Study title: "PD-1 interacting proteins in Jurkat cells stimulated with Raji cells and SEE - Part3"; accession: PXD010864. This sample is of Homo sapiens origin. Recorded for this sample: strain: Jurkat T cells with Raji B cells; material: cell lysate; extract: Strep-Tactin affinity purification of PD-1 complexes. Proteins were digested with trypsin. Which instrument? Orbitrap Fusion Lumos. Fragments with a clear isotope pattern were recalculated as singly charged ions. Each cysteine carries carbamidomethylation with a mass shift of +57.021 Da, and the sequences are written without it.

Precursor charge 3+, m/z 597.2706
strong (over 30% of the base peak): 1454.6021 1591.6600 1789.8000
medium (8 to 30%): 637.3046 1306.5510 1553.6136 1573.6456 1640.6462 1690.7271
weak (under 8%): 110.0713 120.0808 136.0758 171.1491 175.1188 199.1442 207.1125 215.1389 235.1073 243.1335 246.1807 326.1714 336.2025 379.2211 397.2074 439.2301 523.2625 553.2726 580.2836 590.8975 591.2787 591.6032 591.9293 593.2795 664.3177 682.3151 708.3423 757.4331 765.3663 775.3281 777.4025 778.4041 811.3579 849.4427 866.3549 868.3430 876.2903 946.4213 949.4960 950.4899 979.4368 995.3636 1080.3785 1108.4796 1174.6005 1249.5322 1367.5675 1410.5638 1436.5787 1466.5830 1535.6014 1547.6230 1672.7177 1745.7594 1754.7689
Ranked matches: {"VVHSYEELEENYTR + a sodium ion in place of a proton (+21.982 Da) (site open)": "highly likely, 90%"}
Taxon: Homo sapiens; Neutral mass: 1788.790 Da
Assigned peaks:
1591.6600 → y_12
1789.8000 → precursor
1454.6021 → y_11
1573.6456 → y_12-H2O
1690.7271 → y_13
682.3151 → y_5
171.1491 → a_2
1367.5675 → y_10
215.1389 → EL-CO internal
336.2025 → b_3
553.2726 → y_4
110.0713 → immonium H
811.3579 → y_6
1672.7177 → y_13-H2O
1436.5787 → y_11-H2O
175.1188 → y_1
136.0758 → immonium Y
199.1442 → b_2
439.2301 → y_3
243.1335 → EL internal